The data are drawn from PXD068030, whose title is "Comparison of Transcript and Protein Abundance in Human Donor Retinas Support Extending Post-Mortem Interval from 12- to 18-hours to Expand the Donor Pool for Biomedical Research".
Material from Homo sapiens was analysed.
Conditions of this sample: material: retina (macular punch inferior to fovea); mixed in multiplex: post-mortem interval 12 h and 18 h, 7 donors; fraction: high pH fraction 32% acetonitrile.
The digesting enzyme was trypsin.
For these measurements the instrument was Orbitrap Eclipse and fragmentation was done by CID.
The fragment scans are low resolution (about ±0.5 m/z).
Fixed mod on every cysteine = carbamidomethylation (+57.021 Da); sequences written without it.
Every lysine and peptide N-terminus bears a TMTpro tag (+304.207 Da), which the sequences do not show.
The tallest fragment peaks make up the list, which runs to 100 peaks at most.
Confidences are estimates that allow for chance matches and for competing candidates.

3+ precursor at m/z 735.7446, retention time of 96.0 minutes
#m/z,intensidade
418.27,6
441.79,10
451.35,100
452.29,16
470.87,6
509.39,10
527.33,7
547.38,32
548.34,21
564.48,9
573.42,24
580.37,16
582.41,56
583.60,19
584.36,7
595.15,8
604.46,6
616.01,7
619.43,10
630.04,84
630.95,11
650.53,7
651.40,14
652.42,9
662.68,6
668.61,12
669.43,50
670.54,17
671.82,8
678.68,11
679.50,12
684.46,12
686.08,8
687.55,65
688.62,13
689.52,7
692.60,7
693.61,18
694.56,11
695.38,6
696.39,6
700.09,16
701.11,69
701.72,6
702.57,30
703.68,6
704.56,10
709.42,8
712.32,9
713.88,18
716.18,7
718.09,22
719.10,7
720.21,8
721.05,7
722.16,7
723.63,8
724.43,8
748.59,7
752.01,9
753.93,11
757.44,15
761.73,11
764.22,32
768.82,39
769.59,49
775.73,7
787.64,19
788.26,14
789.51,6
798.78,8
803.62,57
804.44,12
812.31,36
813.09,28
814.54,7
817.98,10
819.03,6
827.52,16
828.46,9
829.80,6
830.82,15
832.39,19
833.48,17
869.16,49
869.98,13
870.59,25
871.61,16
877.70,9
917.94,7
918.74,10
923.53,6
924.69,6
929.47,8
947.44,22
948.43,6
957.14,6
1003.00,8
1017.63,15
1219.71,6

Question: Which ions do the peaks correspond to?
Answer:
451.35 y1
630.04 b8^2
687.55 b9^2
803.62 b11-H2O^2
582.41 y2
669.43 y3
869.16 b12-H2O^2
768.82 b10^2
812.31 b11^2
547.38 b2
870.59 b5
573.42 b7^2
947.44 y5
832.39 y4
583.60 y2+i
670.54 y3+i
452.29 y1+i
871.61 b5+i
757.44 b4
1017.63 b6
651.40 y3-H2O
668.61 y8^2
509.39 b6^2
929.47 y5-H2O
814.54 y4-H2O
948.43 y5+i
418.27 b1

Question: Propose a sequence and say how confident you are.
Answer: LEPLLM(+15.99)QLDYSMK
How sure: firm, 99%
Other possibilities: none

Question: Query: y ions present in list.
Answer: y1, y2, y3, y4, y5 and y8.

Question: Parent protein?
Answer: Reticulophagy regulator 2 (RETREG2, Q8NC44), residues 236 to 248.